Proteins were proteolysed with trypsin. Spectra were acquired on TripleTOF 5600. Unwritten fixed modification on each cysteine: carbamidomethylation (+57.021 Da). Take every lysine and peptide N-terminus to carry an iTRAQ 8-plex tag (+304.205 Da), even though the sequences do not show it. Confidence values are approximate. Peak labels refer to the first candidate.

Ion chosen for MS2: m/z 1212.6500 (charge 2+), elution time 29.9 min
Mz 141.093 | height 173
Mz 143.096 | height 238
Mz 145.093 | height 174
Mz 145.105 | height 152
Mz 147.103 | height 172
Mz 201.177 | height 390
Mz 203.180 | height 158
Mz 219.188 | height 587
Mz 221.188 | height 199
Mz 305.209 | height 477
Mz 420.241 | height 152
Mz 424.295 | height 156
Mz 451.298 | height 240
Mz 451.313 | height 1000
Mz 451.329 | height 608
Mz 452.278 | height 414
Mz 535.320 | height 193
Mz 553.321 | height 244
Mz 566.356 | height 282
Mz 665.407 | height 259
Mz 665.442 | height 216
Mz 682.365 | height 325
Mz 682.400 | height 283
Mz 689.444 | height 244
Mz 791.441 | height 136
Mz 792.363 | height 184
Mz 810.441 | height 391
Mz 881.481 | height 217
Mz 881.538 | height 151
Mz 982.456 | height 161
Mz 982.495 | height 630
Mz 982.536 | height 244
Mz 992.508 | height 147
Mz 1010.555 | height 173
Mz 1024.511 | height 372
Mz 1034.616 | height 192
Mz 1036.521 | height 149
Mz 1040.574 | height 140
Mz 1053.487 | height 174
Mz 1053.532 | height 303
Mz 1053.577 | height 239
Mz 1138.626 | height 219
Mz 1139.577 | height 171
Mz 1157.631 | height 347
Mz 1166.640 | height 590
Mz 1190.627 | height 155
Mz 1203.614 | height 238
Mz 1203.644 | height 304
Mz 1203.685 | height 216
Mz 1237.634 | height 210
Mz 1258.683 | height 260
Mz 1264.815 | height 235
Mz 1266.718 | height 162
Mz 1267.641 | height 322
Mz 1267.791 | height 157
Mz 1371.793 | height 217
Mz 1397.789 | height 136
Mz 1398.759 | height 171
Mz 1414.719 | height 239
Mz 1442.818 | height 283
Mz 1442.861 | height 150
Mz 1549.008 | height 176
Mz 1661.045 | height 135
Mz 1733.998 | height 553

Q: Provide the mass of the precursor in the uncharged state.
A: 2423.285 Da; that is (m/z − 1.00728) times 2.

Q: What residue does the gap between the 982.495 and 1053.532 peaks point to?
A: The match is alanine (A): gap 71.037, residue mass 71.037.

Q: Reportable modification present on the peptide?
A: Nope.

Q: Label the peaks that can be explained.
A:
y1: 451.313
b6: 982.495
intact tag: 305.209
b1: 452.278
b4: 810.441
b3: 682.365
b9: 1267.641
b7: 1053.532
y2: 566.356
y3: 665.407
b2: 553.321
b10: 1414.719
parent-H2O++: 1203.614
y5: 881.481
b2-H2O: 535.320
y7-H2O: 1139.577
a1: 424.295
y6-H2O: 992.508

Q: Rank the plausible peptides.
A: FTEQGDALTFESEVDK
Conf.: 0.99

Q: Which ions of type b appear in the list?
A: b1, b2, b3, b4, b6, b7, b9 and b10.

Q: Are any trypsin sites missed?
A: The peptide contains none.